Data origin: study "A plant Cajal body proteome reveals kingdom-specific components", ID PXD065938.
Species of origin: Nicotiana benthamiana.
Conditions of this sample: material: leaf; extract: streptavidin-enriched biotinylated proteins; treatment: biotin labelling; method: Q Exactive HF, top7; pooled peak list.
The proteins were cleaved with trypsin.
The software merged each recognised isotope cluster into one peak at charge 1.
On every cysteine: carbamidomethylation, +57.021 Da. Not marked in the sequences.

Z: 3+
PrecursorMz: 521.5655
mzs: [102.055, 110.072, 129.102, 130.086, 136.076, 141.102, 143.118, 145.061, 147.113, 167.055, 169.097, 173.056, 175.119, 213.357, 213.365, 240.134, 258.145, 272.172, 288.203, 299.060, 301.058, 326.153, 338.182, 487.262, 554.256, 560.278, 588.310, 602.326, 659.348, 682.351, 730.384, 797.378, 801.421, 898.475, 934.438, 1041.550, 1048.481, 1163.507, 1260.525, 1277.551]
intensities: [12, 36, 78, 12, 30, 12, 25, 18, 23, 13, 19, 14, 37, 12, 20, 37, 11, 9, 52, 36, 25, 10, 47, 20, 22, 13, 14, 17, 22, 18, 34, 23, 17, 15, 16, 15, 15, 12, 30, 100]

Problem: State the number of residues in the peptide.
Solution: Peptide length = 13 residues.

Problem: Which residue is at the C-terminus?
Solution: R, that is, arginine.

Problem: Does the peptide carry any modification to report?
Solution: No modifications to list.

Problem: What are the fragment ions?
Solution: 175.119 (y1+), 338.182 (y2+), 554.256 (y4+), 682.351 (y5+), 797.378 (y6+), 934.438 (y7+), 1048.481 (y8+), 1163.507 (y9+), 1277.551 (y10+), 173.056 (b2+), 1260.525 (y10-NH3+), 145.061 (a2+), 258.145 (a3+), 102.055 (immonium E), 110.072 (immonium H), 136.076 (immonium Y)

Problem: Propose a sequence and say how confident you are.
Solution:
* DGINDNHDKSEYR	secure

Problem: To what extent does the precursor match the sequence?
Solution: The error is -0.7 ppm, given a calculated m/z of 521.5658.

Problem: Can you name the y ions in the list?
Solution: y1, y2, y4, y5, y6, y7, y8, y9 and y10.